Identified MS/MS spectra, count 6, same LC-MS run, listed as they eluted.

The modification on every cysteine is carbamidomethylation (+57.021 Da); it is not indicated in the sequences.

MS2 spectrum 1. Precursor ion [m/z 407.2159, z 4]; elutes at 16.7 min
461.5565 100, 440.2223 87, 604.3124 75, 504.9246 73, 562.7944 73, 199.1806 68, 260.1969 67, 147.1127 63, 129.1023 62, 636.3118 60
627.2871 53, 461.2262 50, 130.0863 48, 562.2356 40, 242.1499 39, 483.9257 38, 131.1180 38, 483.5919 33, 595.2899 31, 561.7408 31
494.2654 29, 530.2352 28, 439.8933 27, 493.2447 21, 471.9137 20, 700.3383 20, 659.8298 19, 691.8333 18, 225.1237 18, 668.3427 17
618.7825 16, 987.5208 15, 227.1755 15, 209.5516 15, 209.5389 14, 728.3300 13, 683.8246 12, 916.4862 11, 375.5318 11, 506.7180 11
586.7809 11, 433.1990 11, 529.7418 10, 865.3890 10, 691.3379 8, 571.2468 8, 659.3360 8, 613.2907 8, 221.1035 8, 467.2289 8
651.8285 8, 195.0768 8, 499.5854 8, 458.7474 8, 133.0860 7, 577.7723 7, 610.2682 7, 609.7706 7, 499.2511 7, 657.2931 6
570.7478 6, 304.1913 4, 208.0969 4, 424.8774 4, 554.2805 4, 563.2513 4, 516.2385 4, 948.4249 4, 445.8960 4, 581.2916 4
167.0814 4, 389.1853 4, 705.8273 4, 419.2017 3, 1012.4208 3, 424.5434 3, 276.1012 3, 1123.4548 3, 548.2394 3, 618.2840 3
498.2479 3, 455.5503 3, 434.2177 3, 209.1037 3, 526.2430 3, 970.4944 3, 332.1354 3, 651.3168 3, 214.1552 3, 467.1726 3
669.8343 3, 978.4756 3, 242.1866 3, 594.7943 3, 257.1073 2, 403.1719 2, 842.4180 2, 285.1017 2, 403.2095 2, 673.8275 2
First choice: ILQM[Oxidation]HANQREEIK - almost certain, 99%
Theoretical neutral mass: 1624.8355 Da
Source protein: Elongation factor G (fusA, Q0K611)
Residues: 363-375
Species: Cupriavidus necator
Observed mass: 1624.834 Da
Annotation:
y1-H2O: 129.1023
y1-NH3: 130.0863
y1: 147.1127
a2: 199.1806
b2: 227.1755
y2-H2O: 242.1866
y2: 260.1969
y9^3+: 375.5318
LQM[Oxidation] internal: 389.1853
y10^3+: 424.5434
y10^3+ isotope: 424.8774
y7^2+: 458.7474
y11^3+: 467.2289
y8^2+: 494.2654
y12^3+: 504.9246
LQM[Oxidation]H internal: 526.2430
y9-NH3^2+: 554.2805
y9^2+: 562.7944
y10-CH4SO^2+: 604.3124
y10^2+: 636.3118
y11-CH4SO^2+: 668.3427
b11^2+: 683.8246
y11-H2O^2+: 691.3379
y11-NH3^2+: 691.8333
y11^2+: 700.3383
y7: 916.4862
y8-NH3: 970.4944
y8: 987.5208

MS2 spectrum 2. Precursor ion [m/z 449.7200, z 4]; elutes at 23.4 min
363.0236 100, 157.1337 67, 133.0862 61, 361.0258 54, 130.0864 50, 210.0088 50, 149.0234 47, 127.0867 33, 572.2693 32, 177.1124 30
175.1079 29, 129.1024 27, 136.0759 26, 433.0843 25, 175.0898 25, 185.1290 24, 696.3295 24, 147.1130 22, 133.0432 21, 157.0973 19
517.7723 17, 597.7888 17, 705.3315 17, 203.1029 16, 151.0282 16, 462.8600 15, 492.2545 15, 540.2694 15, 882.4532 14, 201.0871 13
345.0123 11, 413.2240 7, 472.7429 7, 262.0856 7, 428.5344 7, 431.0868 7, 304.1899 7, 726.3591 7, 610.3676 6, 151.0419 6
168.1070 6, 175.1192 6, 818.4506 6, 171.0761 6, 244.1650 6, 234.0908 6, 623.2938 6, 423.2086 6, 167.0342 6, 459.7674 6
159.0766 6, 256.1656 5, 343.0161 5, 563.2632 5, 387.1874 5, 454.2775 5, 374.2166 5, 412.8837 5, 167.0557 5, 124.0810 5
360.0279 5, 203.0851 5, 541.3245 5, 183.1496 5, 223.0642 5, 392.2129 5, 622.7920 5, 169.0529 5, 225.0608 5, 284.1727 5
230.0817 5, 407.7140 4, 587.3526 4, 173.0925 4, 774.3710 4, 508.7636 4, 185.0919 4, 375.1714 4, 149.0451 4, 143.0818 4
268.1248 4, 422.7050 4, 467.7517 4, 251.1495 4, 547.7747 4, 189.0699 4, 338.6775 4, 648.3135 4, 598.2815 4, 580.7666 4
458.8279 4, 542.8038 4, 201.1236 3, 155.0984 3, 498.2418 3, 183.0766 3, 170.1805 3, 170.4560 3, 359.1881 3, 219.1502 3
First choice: ALAMGGTCTGEHGVGLHK - almost certain, 99%
Theoretical neutral mass: 1794.8505 Da
Source protein: D-lactate dehydrogenase (cytochrome) (dld, Q0K755)
Residues: 416-433
Species: Cupriavidus necator
Observed mass: 1794.851 Da
Annotation:
y1-H2O: 129.1024
y1-NH3: 130.0864
imm. C(cam): 133.0432
y1: 147.1130
a2: 157.1337
b2: 185.1290
b3: 256.1656
y2: 284.1727
y7^2+: 374.2166
y4: 454.2775
y10-H2O^2+: 508.7636
y10^2+: 517.7723
y11^2+: 597.7888
y6: 610.3676
y12^2+: 648.3135
y14-H2O^2+: 696.3295
y14^2+: 705.3315

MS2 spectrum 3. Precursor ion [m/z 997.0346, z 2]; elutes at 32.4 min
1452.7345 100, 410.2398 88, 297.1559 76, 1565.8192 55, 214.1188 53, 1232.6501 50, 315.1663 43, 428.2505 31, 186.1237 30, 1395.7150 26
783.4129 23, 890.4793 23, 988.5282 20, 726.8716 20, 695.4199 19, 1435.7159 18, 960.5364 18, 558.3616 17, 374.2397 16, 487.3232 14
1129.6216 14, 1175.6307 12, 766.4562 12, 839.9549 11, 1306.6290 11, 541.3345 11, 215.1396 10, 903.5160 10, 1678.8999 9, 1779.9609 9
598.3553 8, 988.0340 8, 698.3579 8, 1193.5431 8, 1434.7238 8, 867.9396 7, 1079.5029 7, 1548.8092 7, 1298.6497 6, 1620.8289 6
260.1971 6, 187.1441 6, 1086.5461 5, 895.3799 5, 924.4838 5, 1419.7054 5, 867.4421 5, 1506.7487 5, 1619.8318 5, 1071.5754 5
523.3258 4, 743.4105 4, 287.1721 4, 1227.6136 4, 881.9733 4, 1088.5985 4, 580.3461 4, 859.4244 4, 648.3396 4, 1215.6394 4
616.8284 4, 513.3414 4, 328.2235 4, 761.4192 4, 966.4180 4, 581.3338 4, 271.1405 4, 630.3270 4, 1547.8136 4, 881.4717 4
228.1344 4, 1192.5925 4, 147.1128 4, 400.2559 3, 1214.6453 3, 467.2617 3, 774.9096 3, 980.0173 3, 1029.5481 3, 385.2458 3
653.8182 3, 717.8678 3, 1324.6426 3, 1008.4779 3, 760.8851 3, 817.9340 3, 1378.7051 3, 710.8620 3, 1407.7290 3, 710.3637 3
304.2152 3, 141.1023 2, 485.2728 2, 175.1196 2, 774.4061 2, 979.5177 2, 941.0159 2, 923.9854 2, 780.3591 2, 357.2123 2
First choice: NVTIIGYGSQGHAHALNLK - almost certain, 99%
Theoretical neutral mass: 1992.0541 Da
Source protein: Ketol-acid reductoisomerase (NADP(+)) (ilvC, Q0KCU2)
Residues: 18-36
Species: Cupriavidus necator
Observed mass: 1992.055 Da
Annotation:
y1: 147.1128
a2: 186.1237
TI-CO internal: 187.1441
b2: 214.1188
TI internal: 215.1396
LN internal: 228.1344
y2: 260.1971
a3: 287.1721
b3-H2O: 297.1559
b3: 315.1663
TII internal: 328.2235
y3-NH3: 357.2123
y3: 374.2397
TIIG internal: 385.2458
a4: 400.2559
b4-H2O: 410.2398
b4: 428.2505
y4: 487.3232
a5: 513.3414
b5-H2O: 523.3258
b5: 541.3345
y5: 558.3616
b6-H2O: 580.3461
b6-NH3: 581.3338
b6: 598.3553
y12^2+: 616.8284
y6: 695.4199
y13^2+: 698.3579
y14-H2O^2+: 717.8678
y14^2+: 726.8716
b7-H2O: 743.4105
b7: 761.4192
y7: 766.4562
y15-H2O^2+: 774.4061
y15^2+: 783.4129
y16^2+: 839.9549
b17^2+: 867.4421
b17^2+ isotope: 867.9396
y17-H2O^2+: 881.4717
y17-NH3^2+: 881.9733
y17^2+: 890.4793
y8: 903.5160
b18^2+: 923.9854
y9: 960.5364
precursor-H2O^2+: 988.0340
precursor-NH3^2+: 988.5282
y10-NH3: 1071.5754
y10: 1088.5985
y11: 1175.6307
y12-H2O: 1214.6453
y12-H2O isotope: 1215.6394
b12: 1227.6136
y12: 1232.6501
b13: 1298.6497
y13: 1395.7150
y14-H2O: 1434.7238
b14: 1435.7159
y14: 1452.7345
b15: 1506.7487
y15-H2O: 1547.8136
y15-H2O isotope: 1548.8092
y15: 1565.8192
b16: 1619.8318
b16 isotope: 1620.8289
y16: 1678.8999
y17: 1779.9609

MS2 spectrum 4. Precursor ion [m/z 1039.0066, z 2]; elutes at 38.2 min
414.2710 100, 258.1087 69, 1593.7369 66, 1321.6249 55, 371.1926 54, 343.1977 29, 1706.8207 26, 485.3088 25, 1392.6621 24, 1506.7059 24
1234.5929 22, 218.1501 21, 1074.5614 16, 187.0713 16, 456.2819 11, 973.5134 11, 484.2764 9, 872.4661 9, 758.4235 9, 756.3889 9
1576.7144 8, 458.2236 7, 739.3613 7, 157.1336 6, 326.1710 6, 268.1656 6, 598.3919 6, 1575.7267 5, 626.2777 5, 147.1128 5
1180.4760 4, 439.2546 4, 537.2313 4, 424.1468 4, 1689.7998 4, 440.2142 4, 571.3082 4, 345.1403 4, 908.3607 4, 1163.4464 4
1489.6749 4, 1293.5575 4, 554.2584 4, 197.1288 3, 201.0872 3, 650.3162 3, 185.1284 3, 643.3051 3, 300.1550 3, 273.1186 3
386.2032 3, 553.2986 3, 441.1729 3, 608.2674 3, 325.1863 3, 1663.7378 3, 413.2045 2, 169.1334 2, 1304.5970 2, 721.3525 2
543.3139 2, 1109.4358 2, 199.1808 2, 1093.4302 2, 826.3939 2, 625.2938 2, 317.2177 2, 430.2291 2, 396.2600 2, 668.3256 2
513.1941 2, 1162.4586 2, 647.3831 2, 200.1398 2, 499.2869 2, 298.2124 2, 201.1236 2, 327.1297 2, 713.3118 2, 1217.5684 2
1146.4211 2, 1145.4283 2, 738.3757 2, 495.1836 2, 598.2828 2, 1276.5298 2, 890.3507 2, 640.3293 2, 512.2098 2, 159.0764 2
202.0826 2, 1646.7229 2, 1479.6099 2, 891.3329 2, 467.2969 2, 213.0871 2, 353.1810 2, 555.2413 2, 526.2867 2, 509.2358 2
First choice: GEAIISNASCTTNCLAPVAK - almost certain, 99%
Theoretical neutral mass: 2075.9980 Da
Source protein: Glyceraldehyde-3-phosphate dehydrogenase (gapA, Q0K700)
Residues: 142-161
Species: Cupriavidus necator
Observed mass: 2075.999 Da
Annotation:
y1: 147.1128
AI-CO internal: 157.1336
a2: 159.0764
PV-CO internal: 169.1334
AI internal: 185.1284
b2: 187.0713
PV internal: 197.1288
y2-H2O: 200.1398
EA internal: 201.0872
y2-NH3: 201.1236
SN internal: 202.0826
y2: 218.1501
b3: 258.1087
APV internal: 268.1656
SNA internal: 273.1186
AII internal: 298.2124
y3: 317.2177
a4: 343.1977
b4-H2O: 353.1810
b4: 371.1926
ISNA internal: 386.2032
y4-H2O: 396.2600
y4: 414.2710
a5: 456.2819
b5: 484.2764
y5: 485.3088
a6: 543.3139
b6-H2O: 553.2986
b6: 571.3082
y6: 598.3919
b7-NH3: 668.3256
b8-H2O: 738.3757
b8-NH3: 739.3613
b8: 756.3889
y7: 758.4235
b9-NH3: 826.3939
y8: 872.4661
y9: 973.5134
y10: 1074.5614
y11-NH3: 1217.5684
y11: 1234.5929
y12-NH3: 1304.5970
y12: 1321.6249
y13: 1392.6621
b14: 1479.6099
y14-NH3: 1489.6749
y14: 1506.7059
y15-H2O: 1575.7267
y15-NH3: 1576.7144
y15: 1593.7369
b16-NH3: 1646.7229
b16: 1663.7378
y16-NH3: 1689.7998
y16: 1706.8207

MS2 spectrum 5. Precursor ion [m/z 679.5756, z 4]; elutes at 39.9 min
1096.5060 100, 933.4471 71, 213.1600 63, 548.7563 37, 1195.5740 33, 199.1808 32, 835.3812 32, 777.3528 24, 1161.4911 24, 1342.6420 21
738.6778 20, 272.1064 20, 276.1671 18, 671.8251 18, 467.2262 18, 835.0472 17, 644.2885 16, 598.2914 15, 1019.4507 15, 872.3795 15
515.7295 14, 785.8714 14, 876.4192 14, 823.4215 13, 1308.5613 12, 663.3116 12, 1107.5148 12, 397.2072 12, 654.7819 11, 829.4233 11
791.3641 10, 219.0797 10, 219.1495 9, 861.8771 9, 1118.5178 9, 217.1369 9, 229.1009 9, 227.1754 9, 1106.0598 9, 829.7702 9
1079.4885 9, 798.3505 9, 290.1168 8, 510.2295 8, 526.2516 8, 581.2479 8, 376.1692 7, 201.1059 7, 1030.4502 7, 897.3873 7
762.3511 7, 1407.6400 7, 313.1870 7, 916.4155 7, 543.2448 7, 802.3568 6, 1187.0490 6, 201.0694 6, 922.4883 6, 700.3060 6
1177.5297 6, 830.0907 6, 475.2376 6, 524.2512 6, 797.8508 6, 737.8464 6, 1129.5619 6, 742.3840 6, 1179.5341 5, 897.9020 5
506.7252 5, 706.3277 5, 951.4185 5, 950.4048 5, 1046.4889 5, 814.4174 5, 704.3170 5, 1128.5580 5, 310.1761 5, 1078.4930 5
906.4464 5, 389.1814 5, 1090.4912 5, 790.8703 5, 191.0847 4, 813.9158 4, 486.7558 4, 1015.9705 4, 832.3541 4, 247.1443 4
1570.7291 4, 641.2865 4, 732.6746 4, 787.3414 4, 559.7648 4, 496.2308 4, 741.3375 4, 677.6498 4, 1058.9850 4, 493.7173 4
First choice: VIMSAPSKDDTPMFVYGVNHESYK - almost certain, 99%
Theoretical neutral mass: 2714.2720 Da
Source protein: Glyceraldehyde-3-phosphate dehydrogenase (gapA, Q0K700)
Residues: 118-141
Species: Cupriavidus necator
Observed mass: 2714.273 Da
Annotation:
MS-CO internal: 191.0847
MS-H2O internal: 201.0694
PM-CO internal: 201.1059
b2: 213.1600
MS internal: 219.0797
FV-CO internal: 219.1495
PM internal: 229.1009
FV internal: 247.1443
MSA-H2O internal: 272.1064
MSA internal: 290.1168
y2: 310.1761
PSK internal: 313.1870
PMF internal: 376.1692
y6^2+: 389.1814
y3: 397.2072
y8^2+: 467.2262
PMFV internal: 475.2376
y13^3+: 524.2512
y4: 526.2516
PSKDD internal: 543.2448
y9^2+: 548.7563
y10^2+: 598.2914
PSKDDT internal: 644.2885
y5: 663.3116
y11^2+: 671.8251
y18^3+: 706.3277
y19^3+: 738.6778
y20^3+: 762.3511
y6: 777.3528
y13^2+: 785.8714
y21^3+: 791.3641
y22^3+: 835.0472
y22^3+ isotope: 835.3812
y7: 876.4192
y8-NH3: 916.4155
y8: 933.4471
y16^2+: 951.4185
y18^2+: 1058.9850
y9-H2O: 1078.4930
y9-NH3: 1079.4885
y9: 1096.5060
y19^2+: 1107.5148
y10: 1195.5740
y11: 1342.6420
y13: 1570.7291

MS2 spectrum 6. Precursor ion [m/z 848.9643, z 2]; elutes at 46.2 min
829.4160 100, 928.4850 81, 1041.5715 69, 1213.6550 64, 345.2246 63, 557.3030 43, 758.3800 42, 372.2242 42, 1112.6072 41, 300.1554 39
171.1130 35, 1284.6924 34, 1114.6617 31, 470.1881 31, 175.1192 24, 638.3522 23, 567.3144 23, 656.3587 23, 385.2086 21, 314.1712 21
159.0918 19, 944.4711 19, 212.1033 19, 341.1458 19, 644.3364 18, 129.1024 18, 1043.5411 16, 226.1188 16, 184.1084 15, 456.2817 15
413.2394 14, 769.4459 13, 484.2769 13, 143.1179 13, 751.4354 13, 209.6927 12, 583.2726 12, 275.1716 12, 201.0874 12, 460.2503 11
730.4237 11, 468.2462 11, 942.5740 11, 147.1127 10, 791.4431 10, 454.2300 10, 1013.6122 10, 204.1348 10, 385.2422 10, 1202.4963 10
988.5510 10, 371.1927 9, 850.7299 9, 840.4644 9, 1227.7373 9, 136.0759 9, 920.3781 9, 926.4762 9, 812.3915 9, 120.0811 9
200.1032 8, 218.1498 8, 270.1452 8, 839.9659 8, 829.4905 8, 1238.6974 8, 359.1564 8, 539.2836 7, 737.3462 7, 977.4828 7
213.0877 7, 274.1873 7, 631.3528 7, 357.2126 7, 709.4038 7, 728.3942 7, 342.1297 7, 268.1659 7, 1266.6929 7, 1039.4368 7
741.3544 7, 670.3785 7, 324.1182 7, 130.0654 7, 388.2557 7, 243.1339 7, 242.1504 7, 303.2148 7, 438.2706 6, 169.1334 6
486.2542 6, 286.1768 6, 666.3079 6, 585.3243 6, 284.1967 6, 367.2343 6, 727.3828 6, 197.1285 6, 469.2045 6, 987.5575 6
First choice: ITDVINIGIGGSDLGPR - highly likely, 90%
Theoretical neutral mass: 1695.9155 Da
Source protein: Glucose-6-phosphate isomerase (pgi, A0AAE5ZDN8)
Residues: 143-159
Species: Cupriavidus necator
Observed mass: 1695.914 Da
Annotation:
y1: 175.1192
b2-H2O: 197.1285
LGP internal: 268.1659
IGI internal: 284.1967
y5: 557.3030
b6-H2O: 638.3522
y6: 644.3364
b6: 656.3587
y8-NH3: 741.3544
b7-H2O: 751.4354
y8: 758.3800
b7: 769.4459
precursor-H2O^2+: 839.9659
precursor-H2O^2+ isotope: 840.4644
y10: 928.4850
y11: 1041.5715

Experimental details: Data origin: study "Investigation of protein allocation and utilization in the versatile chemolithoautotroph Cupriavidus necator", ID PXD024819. Organism of origin: Cupriavidus necator H16. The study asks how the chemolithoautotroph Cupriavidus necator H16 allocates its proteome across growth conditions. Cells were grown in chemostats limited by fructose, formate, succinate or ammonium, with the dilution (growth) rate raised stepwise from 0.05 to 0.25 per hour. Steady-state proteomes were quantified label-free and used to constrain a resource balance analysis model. Recorded for this sample: strain: H16 (DSM 428); genome: GCA_000009285.2; material: whole cells; setting: chemostat steady state; medium: minimal medium, ammonium limitation (fructose carbon source); dilution rate: 0.25 per hour. Digestion was done with trypsin. Fragmentation: HCD; instrument: Q Exactive HF.